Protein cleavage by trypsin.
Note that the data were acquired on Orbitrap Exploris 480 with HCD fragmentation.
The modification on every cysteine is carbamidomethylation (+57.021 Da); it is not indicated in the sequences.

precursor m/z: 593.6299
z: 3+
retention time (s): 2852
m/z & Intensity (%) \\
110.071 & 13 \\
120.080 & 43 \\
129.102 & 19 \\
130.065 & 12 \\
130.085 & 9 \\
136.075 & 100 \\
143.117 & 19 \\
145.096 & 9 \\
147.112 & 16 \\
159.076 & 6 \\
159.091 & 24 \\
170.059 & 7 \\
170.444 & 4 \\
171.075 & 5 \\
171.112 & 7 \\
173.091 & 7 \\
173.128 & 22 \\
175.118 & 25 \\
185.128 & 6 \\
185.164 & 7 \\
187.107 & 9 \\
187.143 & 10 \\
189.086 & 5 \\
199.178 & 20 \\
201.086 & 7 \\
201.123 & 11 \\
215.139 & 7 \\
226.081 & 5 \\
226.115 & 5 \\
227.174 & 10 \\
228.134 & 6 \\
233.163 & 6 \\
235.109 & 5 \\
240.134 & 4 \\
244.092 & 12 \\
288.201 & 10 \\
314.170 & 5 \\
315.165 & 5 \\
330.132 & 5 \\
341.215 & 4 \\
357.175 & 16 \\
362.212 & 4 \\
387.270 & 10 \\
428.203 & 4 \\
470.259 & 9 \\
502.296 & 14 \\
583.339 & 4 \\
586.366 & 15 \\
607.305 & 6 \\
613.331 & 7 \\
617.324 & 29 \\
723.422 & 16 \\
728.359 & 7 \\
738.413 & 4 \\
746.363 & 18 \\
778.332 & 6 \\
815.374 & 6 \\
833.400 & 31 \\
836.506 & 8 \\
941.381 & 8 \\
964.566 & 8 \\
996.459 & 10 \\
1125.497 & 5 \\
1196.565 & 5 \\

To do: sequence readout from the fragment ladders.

A precursor at m/z 593.6299 with charge 3+ means a neutral mass of 1777.868 Da.

y series from the C-terminal end, starting value H2O + H+ (19.018):
y1 175.118: +156.100 = R
y2 288.201: +113.083 = L/I
y3 387.270: +99.069 = V
y4 502.296: +115.026 = D
y5 617.324: +115.028 = D
y6 746.363: +129.039 = E
y7 833.400: +87.037 = S
y8 996.459: +163.059 = Y
y9 1125.497: +129.038 = E
Subtract the last y ion from the whole peptide (MH+): 653.38 = a gap of unknown composition

b series, read from the N-terminus, beginning at a proton (1.007):
b2 227.174: +226.167 = possibly L/I + L/I
b3 341.215: +114.041 = N
b4 470.259: +129.044 = E
b5 583.339: +113.080 = L/I

Joining the ladders at b 583.339 and y 1125.497: 71.05 = A

What the steps support is [226.167]NELAEYSEDDVLR; they leave the rest open. L is written for L/I.

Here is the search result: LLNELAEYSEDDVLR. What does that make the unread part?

226.167 Da is LL, whose residues add up to 226.168.
Peptide mass: 1777.873 Da (calculated).

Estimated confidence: 0.99
Peak identities: 175.118 = y1 | 288.201 = y2 | 387.270 = y3 | 502.296 = y4 | 617.324 = y5 | 746.363 = y6 | 833.400 = y7 | 996.459 = y8 | 1125.497 = y9 | 227.174 = b2 | 341.215 = b3 | 470.259 = b4 | 583.339 = b5 | 728.359 = y6-H2O | 815.374 = y7-H2O | 199.178 = a2 | 173.091 = internal AE-CO | 185.128 = internal LA | 201.086 = internal AE | 226.081 = internal NE-H2O | 228.134 = internal LN | 244.092 = internal NE | 314.170 = internal ELA | 357.175 = internal LNE | 136.075 = Y immonium
Looks chimeric with: WTTLNSLQLHGLQLR/3 at m/z 594.00, with 586.366 = y5 | 723.422 = y6 | 836.506 = y7 | 964.566 = y8